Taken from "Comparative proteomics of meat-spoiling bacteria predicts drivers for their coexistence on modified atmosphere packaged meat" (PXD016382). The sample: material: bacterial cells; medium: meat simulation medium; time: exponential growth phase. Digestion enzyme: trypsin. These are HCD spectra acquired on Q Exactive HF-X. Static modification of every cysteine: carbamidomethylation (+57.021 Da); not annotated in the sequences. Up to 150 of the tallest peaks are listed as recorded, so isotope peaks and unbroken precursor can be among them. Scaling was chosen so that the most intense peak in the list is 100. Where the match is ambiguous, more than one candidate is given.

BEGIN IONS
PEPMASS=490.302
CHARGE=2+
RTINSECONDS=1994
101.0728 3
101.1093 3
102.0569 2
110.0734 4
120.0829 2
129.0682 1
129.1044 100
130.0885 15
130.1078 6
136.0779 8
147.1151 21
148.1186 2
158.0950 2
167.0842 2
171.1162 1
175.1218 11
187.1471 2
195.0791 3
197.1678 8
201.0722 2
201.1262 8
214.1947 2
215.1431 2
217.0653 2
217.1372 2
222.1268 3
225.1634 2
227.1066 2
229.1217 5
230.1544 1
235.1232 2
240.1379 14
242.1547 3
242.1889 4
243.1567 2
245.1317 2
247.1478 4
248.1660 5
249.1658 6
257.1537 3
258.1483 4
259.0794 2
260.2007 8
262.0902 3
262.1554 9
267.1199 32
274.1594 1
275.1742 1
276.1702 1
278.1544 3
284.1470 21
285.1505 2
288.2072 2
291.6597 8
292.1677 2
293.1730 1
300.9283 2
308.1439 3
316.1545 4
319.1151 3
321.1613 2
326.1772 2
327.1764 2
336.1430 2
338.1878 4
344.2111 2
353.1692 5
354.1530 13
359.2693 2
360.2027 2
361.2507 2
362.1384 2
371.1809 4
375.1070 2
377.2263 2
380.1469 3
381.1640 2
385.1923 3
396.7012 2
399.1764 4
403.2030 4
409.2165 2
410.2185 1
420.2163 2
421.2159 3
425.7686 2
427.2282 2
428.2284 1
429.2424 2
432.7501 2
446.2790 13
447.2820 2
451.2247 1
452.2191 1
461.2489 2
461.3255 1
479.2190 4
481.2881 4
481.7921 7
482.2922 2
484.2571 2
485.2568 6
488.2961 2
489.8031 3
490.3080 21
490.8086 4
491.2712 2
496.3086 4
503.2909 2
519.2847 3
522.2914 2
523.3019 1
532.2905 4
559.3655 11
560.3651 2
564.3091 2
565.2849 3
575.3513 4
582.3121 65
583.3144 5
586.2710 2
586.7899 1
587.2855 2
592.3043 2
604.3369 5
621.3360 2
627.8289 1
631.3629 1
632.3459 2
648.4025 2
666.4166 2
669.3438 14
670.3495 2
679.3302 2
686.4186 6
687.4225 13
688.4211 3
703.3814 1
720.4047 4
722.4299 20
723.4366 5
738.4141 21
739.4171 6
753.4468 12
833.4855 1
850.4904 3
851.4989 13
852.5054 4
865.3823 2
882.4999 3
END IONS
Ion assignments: a1 (101.11) | Imm-E (102.06) | y1-H2O (129.10) | y1-NH3 (130.09) | y1-H2O isotope (130.11) | Imm-Y (136.08) | y1 (147.12) | y1 isotope (148.12) | a2 (214.19) | b2-NH3 (225.16) | b2 (242.19) | y2 (260.20) | y3 (359.27) | precursor-NH3++ (481.79) | precursor-NH3++ isotope (482.29) | y5 (575.35) | b5 (621.34) | b6-NH3 (703.38) | b6 (720.40) | y6 (738.41) | y6 isotope (739.42) | b7 (833.49) | y7 (851.50) | y7 isotope (852.51)
Possible identities:
1. KIYSEVLK, high, 99%
Mods: none; Matched intensity: 30%; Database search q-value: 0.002; Source protein: CTP synthase (pyrG, A0A1D2JY35); Protein positions: 93-100; Order not fixed by the main ion series: S4-E5